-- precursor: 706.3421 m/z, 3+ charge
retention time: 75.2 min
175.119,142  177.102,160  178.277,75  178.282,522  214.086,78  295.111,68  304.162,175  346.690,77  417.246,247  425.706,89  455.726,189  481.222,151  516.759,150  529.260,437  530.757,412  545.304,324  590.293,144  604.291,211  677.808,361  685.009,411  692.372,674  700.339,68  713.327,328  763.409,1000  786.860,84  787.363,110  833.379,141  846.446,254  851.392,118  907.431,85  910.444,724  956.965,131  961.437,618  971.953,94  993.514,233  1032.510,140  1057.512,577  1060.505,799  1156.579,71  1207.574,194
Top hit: GFDLRDEQVFM(+15.99)AFQLER
Confidence in the match: confident, 99%
Lower-ranked matches: none found
Modifications: oxidation on M11; Mass error: -0.1 ppm; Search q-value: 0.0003; Observed mass: 2116.004 Da
Fragment matches: 175.119 = y1; 177.102 = a2; 295.111 = int. FM(+15.99); 304.162 = y2; 346.690 = y5 2+; 417.246 = y3; 455.726 = y7 2+; 481.222 = b8 2+; 529.260 = y8 2+; 530.757 = b9 2+; 545.304 = y4; 604.291 = b10 2+; 677.808 = b11 2+; 685.009 = p-CH4SO 3+; 692.372 = y5; 700.339 = p-H2O 3+; 713.327 = b12 2+; 763.409 = y6; 786.860 = b13 2+; 787.363 = b13 2+ isotope; 833.379 = b7; 846.446 = y7-CH4SO; 907.431 = b15 2+; 910.444 = y7; 956.965 = y15 2+; 961.437 = b8; 971.953 = b16 2+; 993.514 = y8-CH4SO; 1032.510 = a9; 1057.512 = y8; 1060.505 = b9; 1156.579 = y9; 1207.574 = b10

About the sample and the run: Material from Bacillus subtilis subsp. subtilis str. 168 was analysed. The sample: strain: 168; material: cells, soluble proteome; treatment: in-cell crosslinking with DSSO; extract: crosslinked peptides enriched by cation exchange and size exclusion chromatography. Protein digestion was performed with trypsin. Measurements were performed with Orbitrap Fusion Lumos as the instrument.